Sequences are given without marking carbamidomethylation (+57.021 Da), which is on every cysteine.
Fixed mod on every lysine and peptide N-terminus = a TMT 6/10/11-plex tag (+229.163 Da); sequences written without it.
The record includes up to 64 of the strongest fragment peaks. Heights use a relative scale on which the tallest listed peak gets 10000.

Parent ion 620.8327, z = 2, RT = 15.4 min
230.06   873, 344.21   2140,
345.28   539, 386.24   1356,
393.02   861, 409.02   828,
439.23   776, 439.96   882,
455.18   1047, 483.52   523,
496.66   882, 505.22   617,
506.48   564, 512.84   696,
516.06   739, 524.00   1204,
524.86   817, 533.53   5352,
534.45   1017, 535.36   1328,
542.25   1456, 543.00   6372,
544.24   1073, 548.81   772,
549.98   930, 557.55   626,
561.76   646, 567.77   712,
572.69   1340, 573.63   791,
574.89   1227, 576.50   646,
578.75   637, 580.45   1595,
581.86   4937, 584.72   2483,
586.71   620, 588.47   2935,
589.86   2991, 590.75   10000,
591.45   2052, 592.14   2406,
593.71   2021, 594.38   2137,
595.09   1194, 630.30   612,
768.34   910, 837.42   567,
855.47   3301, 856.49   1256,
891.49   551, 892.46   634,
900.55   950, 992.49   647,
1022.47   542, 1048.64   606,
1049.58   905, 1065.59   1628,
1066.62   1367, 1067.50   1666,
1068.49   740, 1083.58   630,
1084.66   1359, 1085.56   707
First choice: RSSSFNTGR, confident
Modified residues: only the fixed ones
Theoretical neutral mass: 1239.6523 Da
Precursor mass error: -1.2 ppm
Explained intensity: 17%
Cleavages seen: 3 of 8
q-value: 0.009
Neutral mass: 1239.651 Da
Fragment annotation: 594.38: y5 | 768.34: y7 +SS | 855.47: y8 +S | 386.24: b1 +R | 576.50: y5-H2O | 837.42: y8-H2O | 542.25: b3-H2O | 630.30: b4-NH3 | 891.49: b6-NH3 | 992.49: b7-NH3 | 1048.64: b8-H2O | 1049.58: b8-NH3 | 455.18: b2-H2O or b6(2+) | 856.49: y8 isotope

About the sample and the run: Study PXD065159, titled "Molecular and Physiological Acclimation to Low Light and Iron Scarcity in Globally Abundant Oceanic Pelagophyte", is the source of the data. In terms of species, the sample is from Pelagomonas calceolata. Recorded for this sample: strain: CCMP1756; material: cells; medium: Aquil synthetic seawater; mixed conditions: iron replete, deplete and resupply at high and low light, day and night, plus pooled reference; fraction: 9. The proteins underwent trypsin digestion. MS instrument: LTQ Orbitrap Velos | fragmentation: CID. Fragment m/z values are accurate only to about 0.5.